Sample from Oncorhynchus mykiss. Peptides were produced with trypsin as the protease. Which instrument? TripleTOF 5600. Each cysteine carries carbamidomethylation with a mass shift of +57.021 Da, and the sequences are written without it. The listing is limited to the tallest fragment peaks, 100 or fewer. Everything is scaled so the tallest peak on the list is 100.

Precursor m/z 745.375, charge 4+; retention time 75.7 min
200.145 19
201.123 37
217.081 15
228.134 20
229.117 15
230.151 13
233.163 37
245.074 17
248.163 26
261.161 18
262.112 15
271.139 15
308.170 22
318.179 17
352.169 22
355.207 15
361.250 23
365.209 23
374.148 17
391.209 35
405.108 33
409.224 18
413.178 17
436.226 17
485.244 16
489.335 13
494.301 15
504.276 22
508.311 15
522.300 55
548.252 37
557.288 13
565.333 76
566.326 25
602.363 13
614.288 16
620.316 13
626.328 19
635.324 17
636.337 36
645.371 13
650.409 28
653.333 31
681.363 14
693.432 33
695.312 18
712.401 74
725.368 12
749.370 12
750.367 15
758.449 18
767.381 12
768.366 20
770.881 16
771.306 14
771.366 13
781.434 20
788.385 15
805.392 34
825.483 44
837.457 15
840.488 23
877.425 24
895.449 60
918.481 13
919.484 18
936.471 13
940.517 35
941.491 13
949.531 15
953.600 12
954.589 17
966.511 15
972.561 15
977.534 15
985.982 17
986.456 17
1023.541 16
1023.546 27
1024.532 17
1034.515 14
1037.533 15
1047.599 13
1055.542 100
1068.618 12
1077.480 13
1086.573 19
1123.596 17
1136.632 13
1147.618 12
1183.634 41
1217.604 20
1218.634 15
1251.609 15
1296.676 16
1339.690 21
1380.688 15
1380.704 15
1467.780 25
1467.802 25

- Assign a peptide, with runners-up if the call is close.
  1. KHGITIMNQIDECVGNLDDLFGFLTK | 0.99

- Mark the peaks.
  [(248.163, "y2"), (361.250, "y3"), (508.311, "y4"), (565.333, "y5"), (712.401, "y6"), (825.483, "y7"), (940.517, "y8"), (1055.542, "y9"), (1339.690, "y12"), (650.409, "b6"), (781.434, "b7"), (1023.541, "b9"), (1136.632, "b10"), (626.328, "b11(2+)"), (1380.688, "b12"), (770.881, "b13(2+)"), (805.392, "b21(3+)"), (230.151, "y2-18"), (1037.533, "y9-18"), (271.139, "int VGN"), (308.170, "int HGI"), (318.179, "int LFG"), (352.169, "int FGF"), (374.148, "int MNQ"), (405.108, "int DEC")]

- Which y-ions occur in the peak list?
  y2, y3, y4, y5, y6, y7, y8, y9 and y12.